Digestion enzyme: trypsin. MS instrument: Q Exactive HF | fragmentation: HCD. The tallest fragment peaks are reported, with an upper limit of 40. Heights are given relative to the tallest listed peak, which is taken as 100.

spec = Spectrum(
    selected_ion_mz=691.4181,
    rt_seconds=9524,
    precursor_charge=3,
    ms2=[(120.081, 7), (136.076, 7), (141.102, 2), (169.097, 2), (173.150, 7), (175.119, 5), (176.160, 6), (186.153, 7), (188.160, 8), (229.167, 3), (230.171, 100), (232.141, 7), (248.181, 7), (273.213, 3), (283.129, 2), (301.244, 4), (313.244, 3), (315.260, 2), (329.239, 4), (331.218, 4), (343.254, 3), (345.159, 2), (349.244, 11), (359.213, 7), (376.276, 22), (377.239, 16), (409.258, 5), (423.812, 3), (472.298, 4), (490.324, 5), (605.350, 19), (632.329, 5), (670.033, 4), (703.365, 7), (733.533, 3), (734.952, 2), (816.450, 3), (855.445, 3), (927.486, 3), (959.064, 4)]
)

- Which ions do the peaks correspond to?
  376.28,y1 +K(tmt)
733.53,y2 +K(tmt)
423.81,y3++ +L
377.24,b1 +(tmt)-F
490.32,b2 +I
605.35,b3 +D
855.45,b5 +YS
349.24,a1
120.08,imm F
136.08,imm Y
230.17,whole tag

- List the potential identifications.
  (tmt)-FIDYSAATQLK(tmt)K(tmt) (confidence 99%)

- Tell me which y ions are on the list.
  y1, y2 and y3.

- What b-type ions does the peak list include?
  b1, b2, b3 and b5.

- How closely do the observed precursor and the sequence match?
  The calculated m/z equals 691.4168; accordingly, the error equals +1.9 ppm.

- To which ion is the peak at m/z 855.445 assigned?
  Assignment for m/z 855.445: b5, i.e. the first 5 residues (FIDYS), charge 1+.